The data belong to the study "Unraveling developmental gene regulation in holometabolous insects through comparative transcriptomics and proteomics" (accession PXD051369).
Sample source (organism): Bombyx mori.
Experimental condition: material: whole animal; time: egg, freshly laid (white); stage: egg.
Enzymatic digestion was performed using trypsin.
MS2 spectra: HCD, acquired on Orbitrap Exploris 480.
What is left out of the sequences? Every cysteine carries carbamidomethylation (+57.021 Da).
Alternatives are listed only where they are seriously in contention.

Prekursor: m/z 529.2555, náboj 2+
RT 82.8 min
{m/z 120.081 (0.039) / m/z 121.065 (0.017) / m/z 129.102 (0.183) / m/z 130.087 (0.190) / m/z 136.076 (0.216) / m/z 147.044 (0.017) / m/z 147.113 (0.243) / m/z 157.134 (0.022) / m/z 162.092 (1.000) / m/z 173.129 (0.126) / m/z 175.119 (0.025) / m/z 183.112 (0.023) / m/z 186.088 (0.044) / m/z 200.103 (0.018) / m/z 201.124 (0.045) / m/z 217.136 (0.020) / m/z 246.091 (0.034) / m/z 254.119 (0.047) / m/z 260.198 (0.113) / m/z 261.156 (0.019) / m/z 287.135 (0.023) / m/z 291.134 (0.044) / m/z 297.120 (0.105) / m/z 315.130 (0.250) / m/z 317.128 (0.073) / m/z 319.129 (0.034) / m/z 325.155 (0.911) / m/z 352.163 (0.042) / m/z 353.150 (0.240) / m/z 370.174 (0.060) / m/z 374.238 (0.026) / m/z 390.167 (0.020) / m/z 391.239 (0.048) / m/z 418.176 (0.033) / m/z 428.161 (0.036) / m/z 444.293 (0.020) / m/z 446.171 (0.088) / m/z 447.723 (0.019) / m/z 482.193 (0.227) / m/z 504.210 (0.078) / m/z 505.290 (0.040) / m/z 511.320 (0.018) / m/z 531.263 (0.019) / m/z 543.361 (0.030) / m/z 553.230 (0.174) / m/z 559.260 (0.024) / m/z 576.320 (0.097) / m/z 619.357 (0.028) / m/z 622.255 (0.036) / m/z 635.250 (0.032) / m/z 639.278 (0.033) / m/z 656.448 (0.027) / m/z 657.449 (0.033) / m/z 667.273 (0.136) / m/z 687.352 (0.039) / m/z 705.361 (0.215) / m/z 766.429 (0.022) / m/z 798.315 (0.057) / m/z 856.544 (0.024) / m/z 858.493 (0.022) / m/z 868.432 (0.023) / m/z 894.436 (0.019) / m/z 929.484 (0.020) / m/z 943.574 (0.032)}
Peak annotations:
- 162.092: a1
- 325.155: a2
- 315.130: int EAN
- 147.113: y1
- 353.150: b2
- 482.193: b3
- 136.076: imm. Y
- 705.361: y6
- 130.087: y1-NH3
- 129.102: y1-H2O
- 553.230: b4
- 667.273: b5
- 260.198: y2
- 297.120: int EAN-H2O
- 576.320: y5
- 446.171: int EANM
- 317.128: int ANM
- 798.315: b6
- 391.239: y3
- 186.088: int AN
- 687.352: y6-H2O
- 246.091: int NM
- 639.278: a5
- 868.432: y7
Proposed peptide: [Delta:H(2)C(2)]-YYEANMIK
Confidence: very likely, 85%
Modified residues: an acetaldehyde adduct on the N-terminus
Precursor error: +1.4 ppm
Share of listed intensity explained: 79%
Cleavages seen: 7 of 7
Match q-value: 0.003
Precursor neutral mass: 1056.496 Da